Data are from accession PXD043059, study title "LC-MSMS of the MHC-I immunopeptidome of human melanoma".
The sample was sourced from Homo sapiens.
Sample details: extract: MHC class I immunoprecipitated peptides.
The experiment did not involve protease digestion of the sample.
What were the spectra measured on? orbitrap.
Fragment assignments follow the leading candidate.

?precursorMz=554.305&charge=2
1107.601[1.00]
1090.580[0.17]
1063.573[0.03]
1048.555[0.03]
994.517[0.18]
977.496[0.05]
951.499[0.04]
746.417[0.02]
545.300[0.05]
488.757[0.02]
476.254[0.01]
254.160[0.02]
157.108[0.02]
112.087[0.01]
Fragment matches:
- 951.499: y8
- 476.254: y8++
- 254.160: b2 +RP
- 746.417: b6
- 488.757: b8++ +ET
- 545.300: prec-H2O++
- 1107.601: prec
- 112.087: imm. R-NH3
Interpretation: RPHQARETL
Conf.: 90%
Modifications: none
Share of listed intensity explained: 71%
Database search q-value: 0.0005
Source protein: Mediator of RNA polymerase II transcription subunit 7 (MED7, O43513)
Residues: 127-135
Species: Homo sapiens
Precursor neutral mass: 1106.595 Da